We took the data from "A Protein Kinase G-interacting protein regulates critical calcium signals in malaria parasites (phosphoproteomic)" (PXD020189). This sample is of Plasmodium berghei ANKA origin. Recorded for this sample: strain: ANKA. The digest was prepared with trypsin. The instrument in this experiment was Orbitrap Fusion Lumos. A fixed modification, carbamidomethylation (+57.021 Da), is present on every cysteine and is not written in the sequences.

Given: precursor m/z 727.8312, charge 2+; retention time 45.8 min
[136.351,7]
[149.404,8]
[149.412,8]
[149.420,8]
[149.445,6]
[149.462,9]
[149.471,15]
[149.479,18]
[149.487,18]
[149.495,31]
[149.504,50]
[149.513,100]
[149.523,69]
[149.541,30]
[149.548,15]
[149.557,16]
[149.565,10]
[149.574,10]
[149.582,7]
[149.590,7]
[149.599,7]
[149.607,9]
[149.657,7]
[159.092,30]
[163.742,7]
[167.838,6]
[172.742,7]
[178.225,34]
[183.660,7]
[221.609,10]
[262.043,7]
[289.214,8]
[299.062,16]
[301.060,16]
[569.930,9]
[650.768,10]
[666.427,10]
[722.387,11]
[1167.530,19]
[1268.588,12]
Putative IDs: {"WTEDSNNFSNIK": 0.90}
PTMs: none
Molecular formula: C63H91N17O23
Calculated monoisotopic mass: 1453.6474 Da
Explained intensity: 11%
Bonds covered: 3 of 11
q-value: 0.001
Protein: Dynein heavy chain, putative (PBANKA_0416100, A0A509AED0)
Residues: 4447-4458
Protein's organism: Plasmodium berghei
Labelled peaks: y6 = 722.387, y10 = 1167.530, y11 = 1268.588, Imm-W = 159.092